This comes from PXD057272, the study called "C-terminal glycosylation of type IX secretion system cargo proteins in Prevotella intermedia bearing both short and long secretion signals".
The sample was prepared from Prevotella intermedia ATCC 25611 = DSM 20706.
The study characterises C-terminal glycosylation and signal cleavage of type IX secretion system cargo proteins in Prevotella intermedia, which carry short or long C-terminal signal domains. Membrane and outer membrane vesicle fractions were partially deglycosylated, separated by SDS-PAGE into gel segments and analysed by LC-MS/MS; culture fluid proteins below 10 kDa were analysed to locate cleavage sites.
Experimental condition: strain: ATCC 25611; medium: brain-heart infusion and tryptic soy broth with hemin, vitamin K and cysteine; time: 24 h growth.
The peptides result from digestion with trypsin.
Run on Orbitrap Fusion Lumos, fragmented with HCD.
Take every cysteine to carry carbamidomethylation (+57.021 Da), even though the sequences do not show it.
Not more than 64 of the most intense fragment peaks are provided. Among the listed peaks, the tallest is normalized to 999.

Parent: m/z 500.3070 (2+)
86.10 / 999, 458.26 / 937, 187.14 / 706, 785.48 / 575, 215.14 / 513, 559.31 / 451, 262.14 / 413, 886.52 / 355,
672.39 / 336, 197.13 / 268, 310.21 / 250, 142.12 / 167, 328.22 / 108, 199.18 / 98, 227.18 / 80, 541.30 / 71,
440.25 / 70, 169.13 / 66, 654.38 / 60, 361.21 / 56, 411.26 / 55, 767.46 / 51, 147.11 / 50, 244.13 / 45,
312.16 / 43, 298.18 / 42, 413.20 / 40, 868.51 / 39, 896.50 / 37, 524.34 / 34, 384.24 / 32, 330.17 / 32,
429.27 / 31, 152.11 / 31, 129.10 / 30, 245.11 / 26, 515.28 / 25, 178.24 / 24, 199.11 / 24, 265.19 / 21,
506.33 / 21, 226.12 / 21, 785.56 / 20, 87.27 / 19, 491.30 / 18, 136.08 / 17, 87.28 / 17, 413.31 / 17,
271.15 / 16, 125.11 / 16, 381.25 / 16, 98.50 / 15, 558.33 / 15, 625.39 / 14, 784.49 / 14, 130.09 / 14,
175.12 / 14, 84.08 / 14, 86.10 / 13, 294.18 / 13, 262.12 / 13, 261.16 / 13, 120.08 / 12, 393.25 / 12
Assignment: ITLLTPVN(+0.98)K (prob. 50%); or LTLLTPVN(+0.98)K (prob. 50%)
These differ only by I and L, which have the same mass.
Labelled peaks (best match): 86.10: immonium L/I, 458.26: y(4), 187.14: a(2), 785.48: y(7), 215.14: b(2), 559.31: y(5), 262.14: y(2), 886.52: y(8), 672.39: y(6), 197.13: b(2)-H2O, 310.21: b(3)-H2O, 328.22: b(3), 199.18: int LL-CO, 227.18: int LL, 541.30: y(5)-H2O, 440.25: y(4)-H2O, 654.38: y(6)-H2O, 361.21: y(3), 411.26: int LTPV, 767.46: y(7)-H2O, 147.11: y(1), 244.13: y(2)-H2O, 312.16: int PVN(+0.98), 298.18: int TPV, 413.20: int TPVN(+0.98), 868.51: y(8)-H2O, 524.34: b(5)-H2O, 384.24: y(7)-H2O 2+, 429.27: int TLLT, 129.10: y(1)-H2O, 245.11: y(2)-NH3, 199.11: int TP, 491.30: precursor-H2O 2+, 271.15: y(5)-H2O 2+, 130.09: y(1)-NH3, 84.08: immonium K-NH3